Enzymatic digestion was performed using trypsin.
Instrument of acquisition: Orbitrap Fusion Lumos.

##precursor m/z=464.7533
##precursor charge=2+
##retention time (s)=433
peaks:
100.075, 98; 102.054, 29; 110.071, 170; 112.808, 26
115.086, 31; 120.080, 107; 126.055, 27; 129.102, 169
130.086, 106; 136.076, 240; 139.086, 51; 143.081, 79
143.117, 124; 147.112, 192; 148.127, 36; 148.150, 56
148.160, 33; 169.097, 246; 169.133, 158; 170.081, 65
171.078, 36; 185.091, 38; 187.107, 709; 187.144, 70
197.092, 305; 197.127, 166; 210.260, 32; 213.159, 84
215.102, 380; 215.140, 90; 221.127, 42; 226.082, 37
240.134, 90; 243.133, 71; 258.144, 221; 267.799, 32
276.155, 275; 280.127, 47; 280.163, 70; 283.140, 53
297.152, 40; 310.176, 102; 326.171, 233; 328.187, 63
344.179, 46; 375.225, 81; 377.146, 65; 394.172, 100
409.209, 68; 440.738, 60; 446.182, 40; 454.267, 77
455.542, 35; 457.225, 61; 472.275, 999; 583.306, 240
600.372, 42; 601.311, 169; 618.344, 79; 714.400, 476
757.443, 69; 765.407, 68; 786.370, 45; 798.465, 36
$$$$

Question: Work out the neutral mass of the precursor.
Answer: The calculation (m/z − 1.00728) × 2 returns 927.492 Da.

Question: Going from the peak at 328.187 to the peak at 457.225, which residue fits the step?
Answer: Peak-to-peak difference 129.038; matches glutamate (E), residue mass 129.043.

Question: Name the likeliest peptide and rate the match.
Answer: DVLEDIPK
Chance of being right: 90%

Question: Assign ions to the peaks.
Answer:
102.054,immonium E
129.102,y1-H2O
130.086,y1-NH3
147.112,y1
187.107,a2
197.092,b2-H2O
213.159,int. VL
215.102,b2
215.140,int. LE-CO
243.133,int. LE
310.176,b3-H2O
326.171,int. DIP
328.187,b3
454.267,y4-H2O
457.225,b4
472.275,y4
583.306,y5-H2O
601.311,y5
714.400,y6

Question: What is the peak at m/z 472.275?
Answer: That's y4 at m/z 472.275, in other words the last 4 residues (DIPK), charge 1+.

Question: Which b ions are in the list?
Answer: b2, b3 and b4.